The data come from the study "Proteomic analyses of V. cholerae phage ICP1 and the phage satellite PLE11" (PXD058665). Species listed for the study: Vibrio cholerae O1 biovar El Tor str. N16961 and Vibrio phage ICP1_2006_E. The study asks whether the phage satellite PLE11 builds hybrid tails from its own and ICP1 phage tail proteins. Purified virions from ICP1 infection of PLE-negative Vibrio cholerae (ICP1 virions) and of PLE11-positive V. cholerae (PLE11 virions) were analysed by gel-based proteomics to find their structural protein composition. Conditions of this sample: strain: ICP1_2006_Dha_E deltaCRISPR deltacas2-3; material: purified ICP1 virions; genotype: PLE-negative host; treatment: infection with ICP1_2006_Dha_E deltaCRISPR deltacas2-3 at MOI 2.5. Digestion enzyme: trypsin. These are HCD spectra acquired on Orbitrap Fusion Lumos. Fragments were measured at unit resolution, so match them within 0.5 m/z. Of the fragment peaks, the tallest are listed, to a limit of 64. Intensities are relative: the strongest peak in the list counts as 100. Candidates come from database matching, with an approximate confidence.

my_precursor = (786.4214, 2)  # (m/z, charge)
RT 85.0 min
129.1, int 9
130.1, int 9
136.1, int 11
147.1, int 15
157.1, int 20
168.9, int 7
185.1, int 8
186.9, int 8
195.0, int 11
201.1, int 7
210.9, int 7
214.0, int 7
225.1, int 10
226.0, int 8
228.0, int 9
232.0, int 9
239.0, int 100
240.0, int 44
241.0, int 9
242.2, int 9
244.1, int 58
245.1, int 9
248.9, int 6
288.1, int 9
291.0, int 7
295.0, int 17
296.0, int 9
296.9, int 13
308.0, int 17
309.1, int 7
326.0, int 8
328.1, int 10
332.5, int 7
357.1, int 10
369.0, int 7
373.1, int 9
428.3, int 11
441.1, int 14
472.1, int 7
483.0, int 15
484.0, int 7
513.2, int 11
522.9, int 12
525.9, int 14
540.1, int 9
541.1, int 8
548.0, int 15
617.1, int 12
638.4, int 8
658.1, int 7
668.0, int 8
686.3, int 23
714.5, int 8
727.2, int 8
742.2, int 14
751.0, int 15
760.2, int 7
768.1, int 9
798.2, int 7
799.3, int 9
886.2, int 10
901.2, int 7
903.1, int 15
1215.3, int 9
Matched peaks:
ion	m/z
y1	147.1
y2	244.1
y3	357.1
y12 2+	751.0
b2	185.1
b4	428.3
b7	798.2
b10	1215.3
y1-H2O	129.1
y1-NH3	130.1
b3-H2O	295.0
a2	157.1
a5	513.2
ID: AIQDLKEWCQIPK (confidence 0.99)
Modifications: none
Molecular formula: C71H114N18O20S
Precursor error: +6.7 ppm
Explained intensity: 24%
Bond coverage: 7 of 12
Protein match: Uncharacterized protein ORF71 (ORF71, F1D193)
Protein positions: 2-14